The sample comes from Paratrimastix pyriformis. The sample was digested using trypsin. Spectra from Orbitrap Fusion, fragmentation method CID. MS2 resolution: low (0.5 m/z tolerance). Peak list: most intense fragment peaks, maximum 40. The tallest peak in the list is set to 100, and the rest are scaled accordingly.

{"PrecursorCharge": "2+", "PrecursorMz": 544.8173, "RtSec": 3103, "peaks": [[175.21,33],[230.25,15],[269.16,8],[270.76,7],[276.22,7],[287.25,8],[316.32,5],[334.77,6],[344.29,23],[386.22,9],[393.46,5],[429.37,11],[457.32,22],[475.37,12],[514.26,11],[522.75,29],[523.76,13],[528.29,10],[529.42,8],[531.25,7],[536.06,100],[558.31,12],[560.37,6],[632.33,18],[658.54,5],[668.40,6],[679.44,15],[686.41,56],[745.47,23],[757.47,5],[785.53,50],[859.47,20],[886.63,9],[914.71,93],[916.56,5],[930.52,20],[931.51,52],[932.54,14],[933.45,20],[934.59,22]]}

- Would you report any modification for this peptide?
  Yes, a TMT 6/10/11-plex tag on the N-terminus.

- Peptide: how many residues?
  7 residues in total.

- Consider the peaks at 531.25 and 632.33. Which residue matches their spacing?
  The peaks are 101.08 apart, matching threonine (T) with residue mass 101.05.

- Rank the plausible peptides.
  #1 (+229.16)-NLTQVER (near certain, 99%)

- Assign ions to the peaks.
  175.21	y1
287.25	y2-NH3
316.32	a1
344.29	b1
386.22	y3-NH3
429.37	a2
457.32	b2
514.26	y4-NH3
531.25	y4
536.06	prec-H2O++
558.31	b3
632.33	y5
658.54	a4
668.40	b4-H2O
686.41	b4
745.47	y6
757.47	a5
785.53	b5
914.71	b6

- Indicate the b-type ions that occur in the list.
  b1, b2, b3, b4, b5 and b6.

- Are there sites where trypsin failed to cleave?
  Missed sites: 0.